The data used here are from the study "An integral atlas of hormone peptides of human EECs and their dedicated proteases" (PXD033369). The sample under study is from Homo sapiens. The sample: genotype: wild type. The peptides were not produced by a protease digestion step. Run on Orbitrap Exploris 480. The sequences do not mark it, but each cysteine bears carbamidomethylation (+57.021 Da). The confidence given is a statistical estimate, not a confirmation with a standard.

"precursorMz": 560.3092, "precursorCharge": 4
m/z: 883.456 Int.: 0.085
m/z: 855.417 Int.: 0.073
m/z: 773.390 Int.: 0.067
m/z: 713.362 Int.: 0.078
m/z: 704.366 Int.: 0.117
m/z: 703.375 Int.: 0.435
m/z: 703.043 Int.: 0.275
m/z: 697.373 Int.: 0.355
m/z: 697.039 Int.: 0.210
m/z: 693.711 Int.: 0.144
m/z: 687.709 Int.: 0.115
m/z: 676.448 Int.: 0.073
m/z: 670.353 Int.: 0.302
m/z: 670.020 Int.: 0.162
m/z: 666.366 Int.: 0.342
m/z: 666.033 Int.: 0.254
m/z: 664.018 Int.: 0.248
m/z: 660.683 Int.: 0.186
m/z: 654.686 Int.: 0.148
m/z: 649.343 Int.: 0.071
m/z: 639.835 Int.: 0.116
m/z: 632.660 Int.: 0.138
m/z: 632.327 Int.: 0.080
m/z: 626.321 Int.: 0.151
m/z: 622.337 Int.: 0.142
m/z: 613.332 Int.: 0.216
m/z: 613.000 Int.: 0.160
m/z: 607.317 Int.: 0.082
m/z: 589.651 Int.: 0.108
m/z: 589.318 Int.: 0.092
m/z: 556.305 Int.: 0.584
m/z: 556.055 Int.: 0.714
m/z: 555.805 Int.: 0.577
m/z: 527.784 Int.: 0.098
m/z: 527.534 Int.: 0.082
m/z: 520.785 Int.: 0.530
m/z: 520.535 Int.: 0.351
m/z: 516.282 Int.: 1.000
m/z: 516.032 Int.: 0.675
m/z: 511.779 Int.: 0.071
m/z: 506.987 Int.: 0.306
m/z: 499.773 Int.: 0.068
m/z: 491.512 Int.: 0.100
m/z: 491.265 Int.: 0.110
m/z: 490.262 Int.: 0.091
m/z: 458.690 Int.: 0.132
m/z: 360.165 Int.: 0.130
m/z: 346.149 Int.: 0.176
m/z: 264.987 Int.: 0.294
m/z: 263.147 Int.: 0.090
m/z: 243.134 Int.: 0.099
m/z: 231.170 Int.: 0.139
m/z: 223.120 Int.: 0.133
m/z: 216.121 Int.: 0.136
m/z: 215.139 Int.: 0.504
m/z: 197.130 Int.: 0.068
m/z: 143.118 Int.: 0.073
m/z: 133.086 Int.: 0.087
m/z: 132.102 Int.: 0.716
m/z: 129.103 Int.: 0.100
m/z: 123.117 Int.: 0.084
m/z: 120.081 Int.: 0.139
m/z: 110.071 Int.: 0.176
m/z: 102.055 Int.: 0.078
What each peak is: 102.055 (a1+), 110.071 (H immonium), 120.081 (F immonium), 132.102 (y1+), 215.139 (a2+), 231.170 (y2+), 243.134 (b2+), 490.262 (b8-H2O++), 499.773 (y17++++), 527.784 (y9-NH3++), 555.805 (b9++), 556.055 (p-NH3++++), 556.305 (p-NH3++++ isotope), 589.318 (b5-H2O+), 632.327 (b16+++), 632.660 (b16+++ isotope), 639.835 (b11-H2O++), 666.033 (y17+++), 666.366 (y17+++ isotope), 670.020 (b17+++), 670.353 (y12-NH3++), 676.448 (y6+), 703.043 (b18+++), 703.375 (b18+++ isotope), 704.366 (b12-H2O++), 713.362 (b12++), 855.417 (b14++)
Rank 1: EIAHRFKDLGEEHFKGLVL (fairly confident)
Elemental formula: C103H160N28O28 | Calculated monoisotopic mass: 2237.1957 Da | Error: +5.4 ppm | Cleavages seen: 8 of 18 | From protein: Albumin (ALB, P02769) | Location: 30-48 | Order not shown by the fragments: E1-I2, A3-L9, G10-E12, K15-G16